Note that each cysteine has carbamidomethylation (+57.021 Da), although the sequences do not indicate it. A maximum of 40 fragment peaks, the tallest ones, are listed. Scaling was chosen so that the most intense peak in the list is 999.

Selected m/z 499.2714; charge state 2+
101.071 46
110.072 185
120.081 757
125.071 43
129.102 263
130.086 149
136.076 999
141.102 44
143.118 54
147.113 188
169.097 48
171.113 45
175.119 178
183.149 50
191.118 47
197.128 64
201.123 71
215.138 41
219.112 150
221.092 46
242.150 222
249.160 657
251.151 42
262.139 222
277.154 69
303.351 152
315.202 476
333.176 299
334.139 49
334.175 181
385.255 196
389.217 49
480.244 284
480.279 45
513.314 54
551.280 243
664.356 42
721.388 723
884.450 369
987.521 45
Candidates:
1) IYGIAFADK (confidence 99%)
Elemental formula: C48H72N10O13
Calculated monoisotopic mass: 996.5280 Da
Precursor error: +0.2 ppm
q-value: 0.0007
Order not shown by the fragments: none
Annotation: {"147.11": "y1", "262.14": "y2", "333.18": "y3", "480.24": "y4", "551.28": "y5", "721.39": "y7", "884.45": "y8", "277.15": "b2", "334.18": "b3", "129.10": "y1-H2O", "130.09": "y1-NH3", "249.16": "a2", "143.12": "GI-CO internal", "171.11": "GI internal", "191.12": "AF-CO internal", "219.11": "AF internal", "221.09": "YG internal", "242.15": "GIA internal", "334.14": "FAD internal", "389.22": "GIAF internal", "120.08": "imm F", "136.08": "imm Y"}

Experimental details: Experimental condition: organism: microbial mat metagenome (Epsilon- and Gammaproteobacteria); material: filamentous microbial biofilm; setting: shallow-water marine gas vent, about 3 m depth; extract: total protein, Laemmli buffer and urea, in-gel trypsin digest; method: label-free nanoLC-MS/MS, C18, Q Exactive HF, data-dependent acquisition. Digested with trypsin.